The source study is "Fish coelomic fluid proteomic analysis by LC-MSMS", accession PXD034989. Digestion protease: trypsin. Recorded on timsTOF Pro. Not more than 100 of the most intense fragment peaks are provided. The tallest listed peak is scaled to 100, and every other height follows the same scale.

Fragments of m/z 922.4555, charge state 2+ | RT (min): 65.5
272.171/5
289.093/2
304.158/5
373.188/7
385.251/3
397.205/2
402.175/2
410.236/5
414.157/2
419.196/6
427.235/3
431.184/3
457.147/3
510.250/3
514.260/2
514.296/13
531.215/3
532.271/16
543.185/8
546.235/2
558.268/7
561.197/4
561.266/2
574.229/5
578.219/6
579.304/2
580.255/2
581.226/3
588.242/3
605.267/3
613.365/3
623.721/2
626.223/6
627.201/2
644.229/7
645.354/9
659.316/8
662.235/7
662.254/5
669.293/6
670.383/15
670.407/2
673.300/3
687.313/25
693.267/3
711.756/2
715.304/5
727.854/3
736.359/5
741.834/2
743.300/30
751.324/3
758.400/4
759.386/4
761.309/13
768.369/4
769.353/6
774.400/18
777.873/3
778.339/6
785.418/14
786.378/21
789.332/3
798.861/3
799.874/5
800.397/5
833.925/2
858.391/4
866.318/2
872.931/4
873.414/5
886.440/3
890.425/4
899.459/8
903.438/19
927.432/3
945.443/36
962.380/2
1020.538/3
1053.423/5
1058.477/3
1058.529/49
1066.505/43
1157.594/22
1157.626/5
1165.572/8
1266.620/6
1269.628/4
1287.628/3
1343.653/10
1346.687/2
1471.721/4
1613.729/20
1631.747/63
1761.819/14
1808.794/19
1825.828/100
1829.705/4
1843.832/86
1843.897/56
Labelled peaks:
272.171 y2 +PR
385.251 y3 +L
514.296 y4 +E
613.365 y5 +V
670.383 y6 +G
785.418 y7 +D
945.443 y8 +C[+57.0215]
1058.529 y9 +L
1157.594 y10 +V
579.304 y10^2+
1343.653 y12 +GE
1471.721 y13 +Q
736.359 y13^2+
1631.747 y14 +C[+57.0215]
872.931 y15^2+ +L
373.188 b3 +VLC[+57.0215]
558.268 b5 +QG
687.313 b6 +E
786.378 b7 +V
899.459 b8 +L
927.432 y8-H2O
1269.628 y11-NH3
727.854 y13-NH3^2+
1613.729 y14-H2O
669.293 b6-H2O
768.369 b7-H2O
769.353 b7-NH3
659.316 a6
1843.897 p
Top hit: VLC[+57.0215]QGEVLC[+57.0215]DGVELPR (high)
Modified residues: carbamidomethylation on C3 and carbamidomethylation on C9; Molecular formula: C77H130N22O26S2; Theoretical neutral mass: 1842.8968 Da; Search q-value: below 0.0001; Neutral mass: 1842.896 Da
Likely co-fragmented peptide: QTNSM[+15.9949]TVYEEILDER [z=2] - y2 304.158, b4 431.184, y4 532.271, b5 578.219, y5 645.354, y6 774.400, b7 778.339, y7 903.438, y8 1066.505, y9 1165.572, y10 1266.620